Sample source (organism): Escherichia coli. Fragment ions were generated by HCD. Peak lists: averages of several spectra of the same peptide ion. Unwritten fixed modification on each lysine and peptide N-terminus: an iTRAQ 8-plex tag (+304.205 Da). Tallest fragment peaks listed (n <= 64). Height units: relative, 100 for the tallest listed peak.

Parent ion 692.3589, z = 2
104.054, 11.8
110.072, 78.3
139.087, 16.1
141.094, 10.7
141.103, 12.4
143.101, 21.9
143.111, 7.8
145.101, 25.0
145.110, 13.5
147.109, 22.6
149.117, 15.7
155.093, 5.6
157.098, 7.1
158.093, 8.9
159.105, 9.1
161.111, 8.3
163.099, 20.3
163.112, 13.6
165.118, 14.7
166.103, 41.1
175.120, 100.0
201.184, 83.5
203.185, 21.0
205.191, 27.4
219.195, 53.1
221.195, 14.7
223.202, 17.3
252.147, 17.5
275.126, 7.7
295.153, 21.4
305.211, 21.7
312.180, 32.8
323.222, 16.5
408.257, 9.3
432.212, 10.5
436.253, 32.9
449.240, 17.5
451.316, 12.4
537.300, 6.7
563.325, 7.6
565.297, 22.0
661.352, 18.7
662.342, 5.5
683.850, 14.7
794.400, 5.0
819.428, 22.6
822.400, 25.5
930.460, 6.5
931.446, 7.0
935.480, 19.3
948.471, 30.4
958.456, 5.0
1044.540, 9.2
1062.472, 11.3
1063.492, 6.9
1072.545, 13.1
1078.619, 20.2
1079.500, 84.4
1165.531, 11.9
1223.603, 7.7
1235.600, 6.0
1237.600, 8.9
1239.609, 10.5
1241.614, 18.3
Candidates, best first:
  MEQELHHR [firm, 99%]
Modifications: only the fixed ones
Monoisotopic mass: 1382.7032 Da
Matched intensity: 41%
Protein match: Chaperone protein ClpB (clpB, P63284)
Taxon: Escherichia coli
Order not shown by the fragments: Q3-E4
Peak annotations:
| m/z | ion |
|---|---|
| 104.054 | Imm-M |
| 110.072 | Imm-H |
| 158.093 | y1-NH3 |
| 175.120 | y1 |
| 295.153 | y2-NH3 |
| 305.211 | cleaved tag |
| 312.180 | y2 |
| 408.257 | a1 |
| 432.212 | y3-NH3 |
| 436.253 | b1 |
| 449.240 | y3 |
| 537.300 | a2 |
| 565.297 | b2 |
| 683.850 | p-NH3^2 |
| 794.400 | a4 |
| 819.428 | y6 |
| 822.400 | b4 |
| 930.460 | y7-H2O |
| 931.446 | y7-NH3 |
| 935.480 | b5 |
| 948.471 | y7 |
| 1044.540 | a6 |
| 1072.545 | b6 |